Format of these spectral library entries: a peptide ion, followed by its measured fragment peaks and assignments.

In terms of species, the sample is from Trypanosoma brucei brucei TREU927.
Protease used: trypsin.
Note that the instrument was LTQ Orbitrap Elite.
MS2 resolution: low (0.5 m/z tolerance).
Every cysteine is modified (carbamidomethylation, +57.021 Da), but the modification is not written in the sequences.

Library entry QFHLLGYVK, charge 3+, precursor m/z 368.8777
129.11 2
130.04 2
136.07 3 immonium Y
140.11 2
147.12 3 y1
175.21 3
183.20 3
199.28 3
205.25 2
209.11 2
211.18 3
227.21 2
228.14 2
229.18 3
233.51 2
234.35 2
246.25 5 y2
254.92 16 b4-H2O++
256.23 1
284.20 2
290.24 5 y5++
297.63 52
306.24 6
311.40 20 b5-H2O++
312.20 3
320.33 7
325.28 3
326.36 2
333.26 2
334.16 2
340.15 9 b6-H2O++ or b6-NH3++
341.01 4
346.77 8 y6++
350.35 5
351.32 7
352.26 2
357.12 3
359.05 2
359.86 3
362.27 3
362.98 100 precursor-H2O+++
395.20 11 b3-H2O
396.26 4
407.47 4
409.22 7 y3
410.24 2 y3 M+1
413.18 2 b3
415.57 2
421.54 10 b7-H2O++
457.04 4
466.30 46 y4
467.30 8 y4 M+1
470.80 4
480.03 2
481.09 1
489.05 4
508.35 5
509.37 5
544.53 88
545.48 1
579.39 10 y5
580.44 1 y5 M+1
622.42 3
679.51 3
Reliability: 0.99